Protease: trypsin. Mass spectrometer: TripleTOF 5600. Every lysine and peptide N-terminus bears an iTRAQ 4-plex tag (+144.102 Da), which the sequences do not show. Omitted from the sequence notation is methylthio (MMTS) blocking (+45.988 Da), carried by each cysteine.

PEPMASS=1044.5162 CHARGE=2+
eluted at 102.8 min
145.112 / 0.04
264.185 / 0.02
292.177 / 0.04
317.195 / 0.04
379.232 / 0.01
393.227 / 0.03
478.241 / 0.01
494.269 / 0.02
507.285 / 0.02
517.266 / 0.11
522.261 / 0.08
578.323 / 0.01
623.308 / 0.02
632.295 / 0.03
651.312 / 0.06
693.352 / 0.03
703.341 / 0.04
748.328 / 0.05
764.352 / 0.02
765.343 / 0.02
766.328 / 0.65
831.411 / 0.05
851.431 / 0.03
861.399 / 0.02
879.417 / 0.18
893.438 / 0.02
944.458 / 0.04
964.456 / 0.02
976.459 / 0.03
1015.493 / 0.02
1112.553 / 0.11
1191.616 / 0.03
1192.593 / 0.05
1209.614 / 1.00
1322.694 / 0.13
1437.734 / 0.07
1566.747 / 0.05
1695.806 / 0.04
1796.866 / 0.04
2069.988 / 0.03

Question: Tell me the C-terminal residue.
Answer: R, arginine.

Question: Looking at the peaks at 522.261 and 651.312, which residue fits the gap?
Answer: The spacing of 129.051 matches glutamate (E), whose residue mass is 129.043.

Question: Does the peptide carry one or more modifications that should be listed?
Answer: No, none.

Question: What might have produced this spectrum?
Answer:
* FTEEDIPPALQADAEAAR, 0.99

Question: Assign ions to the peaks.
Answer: 317.195 y3, 517.266 y5, 632.295 y6, 703.341 y7, 831.411 y8, 944.458 y9, 1015.493 y10, 1112.553 y11, 1209.614 y12, 1322.694 y13, 1437.734 y14, 1566.747 y15, 1695.806 y16, 1796.866 y17, 292.177 b1, 393.227 b2, 522.261 b3, 651.312 b4, 766.328 b5, 879.417 b6, 976.459 b7, 1191.616 y12-H2O, 1192.593 y12-NH3, 748.328 b5-H2O, 861.399 b6-H2O, 264.185 a1, 494.269 a3, 623.308 a4, 379.232 int IPPA, 578.323 int PPALQA

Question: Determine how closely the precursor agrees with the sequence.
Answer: The deviation from the calculated m/z of 1044.5219 is -5.5 ppm.